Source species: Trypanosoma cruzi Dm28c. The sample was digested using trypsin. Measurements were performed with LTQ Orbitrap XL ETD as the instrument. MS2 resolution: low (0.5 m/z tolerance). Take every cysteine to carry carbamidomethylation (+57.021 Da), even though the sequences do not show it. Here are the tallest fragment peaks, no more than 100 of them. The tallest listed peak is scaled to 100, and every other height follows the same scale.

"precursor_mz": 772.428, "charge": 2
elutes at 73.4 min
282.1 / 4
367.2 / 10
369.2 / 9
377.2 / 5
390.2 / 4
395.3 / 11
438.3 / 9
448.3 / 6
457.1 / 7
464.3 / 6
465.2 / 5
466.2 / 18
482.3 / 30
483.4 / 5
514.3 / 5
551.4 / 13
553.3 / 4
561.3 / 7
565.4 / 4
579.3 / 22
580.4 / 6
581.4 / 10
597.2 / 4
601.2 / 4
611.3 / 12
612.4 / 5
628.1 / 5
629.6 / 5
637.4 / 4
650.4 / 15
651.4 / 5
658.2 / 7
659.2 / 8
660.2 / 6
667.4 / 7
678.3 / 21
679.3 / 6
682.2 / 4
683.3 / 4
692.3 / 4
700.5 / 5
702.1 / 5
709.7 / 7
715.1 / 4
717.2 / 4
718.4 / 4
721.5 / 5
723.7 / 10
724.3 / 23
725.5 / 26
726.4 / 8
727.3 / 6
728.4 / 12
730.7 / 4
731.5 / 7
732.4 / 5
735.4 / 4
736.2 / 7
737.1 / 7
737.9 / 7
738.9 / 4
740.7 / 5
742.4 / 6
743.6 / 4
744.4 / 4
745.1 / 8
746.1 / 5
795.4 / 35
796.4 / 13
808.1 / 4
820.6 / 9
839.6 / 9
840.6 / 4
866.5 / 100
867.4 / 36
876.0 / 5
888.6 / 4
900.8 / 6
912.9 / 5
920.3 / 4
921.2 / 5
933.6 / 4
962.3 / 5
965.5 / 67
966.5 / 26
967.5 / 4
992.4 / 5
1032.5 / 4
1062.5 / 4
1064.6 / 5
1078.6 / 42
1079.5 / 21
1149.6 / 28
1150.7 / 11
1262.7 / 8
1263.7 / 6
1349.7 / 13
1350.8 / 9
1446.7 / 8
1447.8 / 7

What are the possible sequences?
PPSLALVAALESGYR, almost certain

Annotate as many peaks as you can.
282.1 is b3; 367.2 is a4; 395.3 is b4 or y3; 438.3 is a5; 448.3 is b5-18; 464.3 is y4-18; 466.2 is b5; 482.3 is y4; 551.4 is a6; 561.3 is b6-18; 579.3 is b6; 580.4 is b6 13C; 611.3 is y5; 612.4 is y5 13C; 650.4 is a7; 678.3 is b7; 679.3 is b7 13C; 724.3 is y6; 731.5 is b8-18; 795.4 is y7; 796.4 is y7 13C; 820.6 is b9; 866.5 is y8; 867.4 is y8 13C; 933.6 is b10; 965.5 is y9; 966.5 is y9 13C; 1062.5 is b11; 1078.6 is y10; 1079.5 is y10 13C; 1149.6 is y11 or b12; 1262.7 is y12; 1263.7 is y12 13C; 1349.7 is y13; 1350.8 is y13 13C; 1446.7 is y14; 1447.8 is y14 13C

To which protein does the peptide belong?
Putative I/6 autoantigen (C3747_22g230, A0A2V2X784), residues 24 to 38; number of other genes with the same peptide: 3.